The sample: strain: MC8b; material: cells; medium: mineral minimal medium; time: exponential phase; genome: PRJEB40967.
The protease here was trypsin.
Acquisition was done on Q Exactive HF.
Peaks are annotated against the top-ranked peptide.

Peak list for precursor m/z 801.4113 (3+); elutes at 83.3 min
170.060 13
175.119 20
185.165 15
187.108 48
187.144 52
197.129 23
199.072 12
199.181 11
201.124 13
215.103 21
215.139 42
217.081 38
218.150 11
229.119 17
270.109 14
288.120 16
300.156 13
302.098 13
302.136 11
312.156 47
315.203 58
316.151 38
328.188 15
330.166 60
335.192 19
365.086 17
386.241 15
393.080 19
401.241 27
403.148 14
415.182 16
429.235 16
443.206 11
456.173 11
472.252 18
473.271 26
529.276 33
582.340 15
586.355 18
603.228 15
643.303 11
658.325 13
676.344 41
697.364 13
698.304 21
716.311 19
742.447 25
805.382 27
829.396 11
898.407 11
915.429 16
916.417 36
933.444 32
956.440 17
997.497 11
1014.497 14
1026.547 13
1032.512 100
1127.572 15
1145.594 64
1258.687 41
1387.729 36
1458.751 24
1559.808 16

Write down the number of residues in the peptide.
A total of 22 residues.

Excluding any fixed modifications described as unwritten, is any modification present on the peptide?
The answer is no.

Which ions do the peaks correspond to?
ion	m/z
y3 +TSK	335.192
y4 +H	472.252
y5 +G	529.276
y6 +F	676.344
y7 +E	805.382
y8 +Q	933.444
y9 +V	1032.512
y10 +I	1145.594
y11 +L	1258.687
y12 +E	1387.729
y13 +A	1458.751
y14 +T	1559.808
b2 +IT	215.139
b3 +D	330.166
b4 +V	429.235
y6-18	658.325
y8-18	915.429
y8-17	916.417
y9-18	1014.497
y10-18	1127.572
y15-17^2+	829.396
b2-18	197.129
b3-18	312.156
b10-18	997.497
a2	187.144
a4	401.241
internal DV-28	187.108
internal TD-18	199.072
internal LD-28	201.124
internal DV	215.103
internal TD	217.081
internal LD	229.119
internal ADT-18	270.109
internal ADT	288.120
internal LDA	300.156
internal DAD	302.098
internal TAE	302.136
internal TDV	316.151
internal DVL	328.188
internal DADT	403.148
internal LDAD	415.182
internal FGHT	443.206

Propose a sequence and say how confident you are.
ITDVLDADTAELIVQEFGHTSK [confident, 99%]

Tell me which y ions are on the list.
y3, y4, y5, y6, y7, y8, y9, y10, y11, y12, y13 and y14.

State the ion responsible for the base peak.
The peak at m/z 1032.512 comes from y9, that is, the last 9 residues (VQEFGHTSK), charge 1+.

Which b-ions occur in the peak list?
b2, b3 and b4.

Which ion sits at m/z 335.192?
The identity of the m/z 335.192 peak is y3: the last 3 residues (TSK), charge 1+.